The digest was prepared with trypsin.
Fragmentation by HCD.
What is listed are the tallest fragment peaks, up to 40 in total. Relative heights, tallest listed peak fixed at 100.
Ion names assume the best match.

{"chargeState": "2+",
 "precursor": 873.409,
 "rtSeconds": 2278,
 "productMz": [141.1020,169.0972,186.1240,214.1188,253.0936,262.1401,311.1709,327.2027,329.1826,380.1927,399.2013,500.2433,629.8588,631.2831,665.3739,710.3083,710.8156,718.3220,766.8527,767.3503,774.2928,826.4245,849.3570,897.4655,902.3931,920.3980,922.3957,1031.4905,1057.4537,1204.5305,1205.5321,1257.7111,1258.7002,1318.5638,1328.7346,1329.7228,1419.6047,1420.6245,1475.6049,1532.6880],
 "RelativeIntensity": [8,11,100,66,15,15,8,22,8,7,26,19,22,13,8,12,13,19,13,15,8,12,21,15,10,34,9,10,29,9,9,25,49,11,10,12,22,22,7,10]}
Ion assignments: 186.1240 a2, 214.1188 b2, 920.3980 y8, 1057.4537 y9, 399.2013 y3, 1419.6047 y12, 327.2027 b3, 849.3570 y7, 718.3220 y6, 500.2433 y4, 262.1401 y2, 253.0936 internal HD, 897.4655 b8, 767.3503 y13++ iso1, 710.8156 y12++ iso1, 766.8527 y13++, 631.2831 y5, 710.3083 y12++, 826.4245 b7, 1318.5638 y11, 1532.6880 y13, 902.3931 y8-H2O, 1205.5321 y10 iso1, 1204.5305 y10, 329.1826 internal LTN, 311.1709 internal LTN-H2O
Putative peptide: NVLTNFHAMSMTHDK
Assignment confidence: secure, 99%
Alternatives: none
Modified residues: none | Calculated mass: 1744.8025 Da